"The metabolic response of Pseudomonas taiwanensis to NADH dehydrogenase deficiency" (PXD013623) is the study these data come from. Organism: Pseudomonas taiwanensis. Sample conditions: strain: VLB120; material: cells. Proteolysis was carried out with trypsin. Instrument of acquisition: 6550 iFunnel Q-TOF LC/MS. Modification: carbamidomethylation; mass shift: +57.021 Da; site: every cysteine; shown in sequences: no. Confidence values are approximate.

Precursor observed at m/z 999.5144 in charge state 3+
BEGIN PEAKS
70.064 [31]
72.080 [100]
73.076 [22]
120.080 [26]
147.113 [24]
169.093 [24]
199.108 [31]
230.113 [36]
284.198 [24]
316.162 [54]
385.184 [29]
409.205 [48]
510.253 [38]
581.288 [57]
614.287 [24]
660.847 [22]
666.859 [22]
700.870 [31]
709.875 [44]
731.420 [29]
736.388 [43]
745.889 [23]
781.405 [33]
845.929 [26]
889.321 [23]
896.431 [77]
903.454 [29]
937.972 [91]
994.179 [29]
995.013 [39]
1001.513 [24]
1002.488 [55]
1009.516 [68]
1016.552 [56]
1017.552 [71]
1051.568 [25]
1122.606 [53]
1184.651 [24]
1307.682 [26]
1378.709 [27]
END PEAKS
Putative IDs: {"LAAHPQIGEVPAFSAEANALLDSLATDFK": "near certain"}
Mods: none
Molecular formula: C135H210N34O43
Calculated monoisotopic mass: 2995.5291 Da
Error: -2.6 ppm
Share of listed intensity explained: 67%
Backbone bonds with an ion: 14 of 28
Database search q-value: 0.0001
From protein: Adenylosuccinate lyase (purB, A0ABR6V1E4)
Assigned peaks:
BEGIN PEAKS
70.064 [31] imm(P)
72.080 [100] imm(V)
73.076 [22] ?
120.080 [26] imm(F)
147.113 [24] y1
169.093 [24] ?
199.108 [31] ?
230.113 [36] ?
284.198 [24] ?
316.162 [54] int PAF
385.184 [29] ?
409.205 [48] y3
510.253 [38] y4
581.288 [57] y5
614.287 [24] ?
660.847 [22] ?
666.859 [22] ?
700.870 [31] b14-18^2
709.875 [44] b14^2
731.420 [29] b7
736.388 [43] b15-18^2
745.889 [23] ?
781.405 [33] y7
845.929 [26] ?
889.321 [23] ?
896.431 [77] y8
903.454 [29] ?
937.972 [91] b19^2
994.179 [29] ?
995.013 [39] ?
1001.513 [24] ?
1002.488 [55] ?
1009.516 [68] y9
1016.552 [56] b10
1017.552 [71] b10 isotope
1051.568 [25] ?
1122.606 [53] y10
1184.651 [24] b12
1307.682 [26] y12
1378.709 [27] y13
END PEAKS